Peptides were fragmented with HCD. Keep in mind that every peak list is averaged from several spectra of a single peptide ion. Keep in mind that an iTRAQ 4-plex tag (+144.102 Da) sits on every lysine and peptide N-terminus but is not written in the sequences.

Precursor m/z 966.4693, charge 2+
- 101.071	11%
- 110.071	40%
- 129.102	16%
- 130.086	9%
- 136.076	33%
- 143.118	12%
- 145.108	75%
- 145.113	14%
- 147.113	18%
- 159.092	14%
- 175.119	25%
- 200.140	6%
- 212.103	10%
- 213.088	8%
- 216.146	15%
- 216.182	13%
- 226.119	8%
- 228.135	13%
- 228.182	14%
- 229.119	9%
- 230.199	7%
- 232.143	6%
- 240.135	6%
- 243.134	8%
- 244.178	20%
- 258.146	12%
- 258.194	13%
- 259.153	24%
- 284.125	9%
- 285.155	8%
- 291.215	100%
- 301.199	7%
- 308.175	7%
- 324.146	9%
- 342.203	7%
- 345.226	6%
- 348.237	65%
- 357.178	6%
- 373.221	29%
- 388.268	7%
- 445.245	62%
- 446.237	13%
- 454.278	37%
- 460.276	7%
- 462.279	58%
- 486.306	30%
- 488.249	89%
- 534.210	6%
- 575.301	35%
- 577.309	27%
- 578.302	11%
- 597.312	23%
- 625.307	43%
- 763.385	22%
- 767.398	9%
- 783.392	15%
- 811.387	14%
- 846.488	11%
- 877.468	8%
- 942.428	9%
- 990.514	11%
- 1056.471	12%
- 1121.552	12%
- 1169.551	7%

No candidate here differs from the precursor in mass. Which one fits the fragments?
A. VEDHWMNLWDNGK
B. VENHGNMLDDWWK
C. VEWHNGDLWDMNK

Option A, VEDHWMNLWDNGK. The b and y ions that match come to 15 for A, 3 for B and 3 for C.

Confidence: 99%
Labelled peaks: 291.22: y1, 348.24: y2, 462.28: y3, 577.31: y4, 763.39: y5, 990.51: y7, 1121.55: y8, 244.18: b1, 373.22: b2, 488.25: b3, 625.31: b4, 811.39: b5, 942.43: b6, 1056.47: b7, 1169.55: b8, 216.18: a1, 345.23: a2, 597.31: a4, 783.39: a5, 200.14: int NL-CO, 228.14: int NL, 324.15: int HW, 110.07: imm H, 159.09: imm W, 145.11: tag ion